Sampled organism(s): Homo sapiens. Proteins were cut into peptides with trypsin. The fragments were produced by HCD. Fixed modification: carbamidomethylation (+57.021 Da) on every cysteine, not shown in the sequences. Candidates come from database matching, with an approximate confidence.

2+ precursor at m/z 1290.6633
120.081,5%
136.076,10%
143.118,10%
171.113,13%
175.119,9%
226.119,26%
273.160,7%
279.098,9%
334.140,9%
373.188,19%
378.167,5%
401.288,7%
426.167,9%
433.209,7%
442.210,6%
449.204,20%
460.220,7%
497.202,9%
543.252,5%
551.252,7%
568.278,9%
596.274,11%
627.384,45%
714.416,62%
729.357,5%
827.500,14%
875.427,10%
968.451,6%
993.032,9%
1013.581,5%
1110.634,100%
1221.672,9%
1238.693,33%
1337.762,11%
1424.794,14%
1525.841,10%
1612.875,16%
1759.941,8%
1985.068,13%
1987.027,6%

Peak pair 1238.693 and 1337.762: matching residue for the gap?
Observed 99.069, residue mass 99.068, matched to valine (V).

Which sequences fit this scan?
AVYDFPQFSTSVQPWLSPELLR, 99%

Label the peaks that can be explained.
  175.12 y1 +R
  401.29 y3 +LL
  627.38 y5 +PE
  714.42 y6 +S
  827.50 y7 +L
  1013.58 y8 +W
  1110.63 y9 +P
  1238.69 y10 +Q
  1337.76 y11 +V
  1424.79 y12 +S
  1525.84 y13 +T
  1612.88 y14 +S
  1759.94 y15 +F
  1985.07 y17 +PQ
  993.03 y17^2+
  171.11 b2 +AV
  449.20 b4 +YD
  596.27 b5 +F
  968.45 b8 +PQF
  1221.67 y10-NH3
  143.12 a2
  568.28 a5
  226.12 internal PQ
  279.10 internal YD
  373.19 internal FPQ
  378.17 internal VYD
  426.17 internal YDF
  460.22 internal PQFS
  120.08 immonium F
  136.08 immonium Y

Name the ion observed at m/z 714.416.
The ion observed at m/z 714.416 is y6. It represents the last 6 residues (SPELLR), charge 1+.

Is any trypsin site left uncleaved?
No missed cleavages.